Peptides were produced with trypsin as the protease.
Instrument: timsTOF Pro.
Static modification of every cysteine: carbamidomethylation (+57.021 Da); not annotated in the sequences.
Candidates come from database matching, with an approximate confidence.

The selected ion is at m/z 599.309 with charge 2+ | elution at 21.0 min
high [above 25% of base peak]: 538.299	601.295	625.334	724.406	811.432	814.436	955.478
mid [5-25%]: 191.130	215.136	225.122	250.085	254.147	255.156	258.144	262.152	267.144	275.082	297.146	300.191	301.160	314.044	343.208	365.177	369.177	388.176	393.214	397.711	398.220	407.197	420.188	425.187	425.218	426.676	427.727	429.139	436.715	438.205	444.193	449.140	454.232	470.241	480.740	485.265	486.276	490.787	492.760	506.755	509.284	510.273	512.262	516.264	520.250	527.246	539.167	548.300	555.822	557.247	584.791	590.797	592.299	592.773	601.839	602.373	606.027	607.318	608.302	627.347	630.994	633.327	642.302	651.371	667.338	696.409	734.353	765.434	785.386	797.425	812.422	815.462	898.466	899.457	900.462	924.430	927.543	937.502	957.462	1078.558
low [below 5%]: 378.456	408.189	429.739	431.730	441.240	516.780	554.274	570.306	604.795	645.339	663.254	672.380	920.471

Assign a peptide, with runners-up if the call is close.
1) ELGSSVSLYSR, 99%

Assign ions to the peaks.
y9 955.478; y5 625.334; y6 724.406; y7 811.432; y4 538.299; y5-NH3 608.302; b4-H2O 369.177; y8 898.466; y3 425.218; a2 215.136; b2-H2O 225.122; y7-NH3 2+ 397.711; internal LGS 258.144; y5-H2O 607.318; b7-H2O 642.302; p-NH3 2+ 590.797; y2 262.152; internal VSL 300.191; y3-H2O 407.197; y3-NH3 408.189

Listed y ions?
y2, y3, y4, y5, y6, y7, y8 and y9.